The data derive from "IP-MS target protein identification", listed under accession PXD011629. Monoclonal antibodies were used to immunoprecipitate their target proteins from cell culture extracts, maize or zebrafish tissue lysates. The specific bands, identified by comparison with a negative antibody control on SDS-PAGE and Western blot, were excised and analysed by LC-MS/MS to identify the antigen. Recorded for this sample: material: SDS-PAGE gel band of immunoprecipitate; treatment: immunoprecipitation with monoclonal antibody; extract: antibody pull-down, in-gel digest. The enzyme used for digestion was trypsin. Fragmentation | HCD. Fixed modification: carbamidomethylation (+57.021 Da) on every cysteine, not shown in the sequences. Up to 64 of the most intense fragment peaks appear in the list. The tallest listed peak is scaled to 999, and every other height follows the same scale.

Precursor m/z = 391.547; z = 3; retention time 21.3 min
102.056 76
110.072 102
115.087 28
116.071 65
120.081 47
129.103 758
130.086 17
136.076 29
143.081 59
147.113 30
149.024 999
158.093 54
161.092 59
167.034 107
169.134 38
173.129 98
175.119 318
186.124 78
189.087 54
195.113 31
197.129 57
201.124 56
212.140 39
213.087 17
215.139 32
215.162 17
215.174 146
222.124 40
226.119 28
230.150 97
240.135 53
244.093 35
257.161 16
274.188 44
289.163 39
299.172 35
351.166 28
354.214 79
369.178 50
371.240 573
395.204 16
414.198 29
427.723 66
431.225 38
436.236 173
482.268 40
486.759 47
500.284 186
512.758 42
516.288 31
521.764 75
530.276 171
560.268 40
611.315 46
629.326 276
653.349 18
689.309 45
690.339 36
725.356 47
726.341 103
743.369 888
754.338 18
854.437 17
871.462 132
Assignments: {"y(1) +R": 175.12, "y(2) +V": 274.19, "y(3) +P": 371.24, "y(3)++": 186.12, "y(4) +E": 500.28, "y(5) +E": 629.33, "y(6) +N": 743.37, "y(7) +K": 871.46, "y(7)++": 436.24, "y(8)++ +T": 486.76, "y(9)++ +S": 530.28, "b(2) +IS": 201.12, "y(1)-NH3": 158.09, "y(2)-NH3": 257.16, "y(3)-NH3": 354.21, "y(4)-H2O": 482.27, "y(5)-H2O": 611.32, "y(6)-H2O": 725.36, "y(6)-NH3": 726.34, "y(7)-NH3": 854.44, "y(7)-NH3++": 427.72, "y(9)-NH3++": 521.76, "a(2)": 173.13, "internal-ST-CO": 161.09, "internal-PV-CO": 169.13, "internal-ST": 189.09, "internal-PV": 197.13, "internal-TK-H2O": 212.14, "internal-TK": 230.15, "internal-NE": 244.09, "internal-STKN": 431.23, "imm(E)": 102.06}
Match: ISTKNEEPVR
Reliability: almost certain, 99%
Lower-ranked matches: -
Modifications: none
Elemental formula: C49H85N15O18
Intensity explained: 57%
Bond coverage: 9 of 9
Protein: SWI/SNF complex subunit SMARCC1 (SMARCC1, Q92922)
Protein positions: 300-309
Species: Homo sapiens
Precursor neutral mass: 1171.619 Da
Residues whose order the peaks leave open: none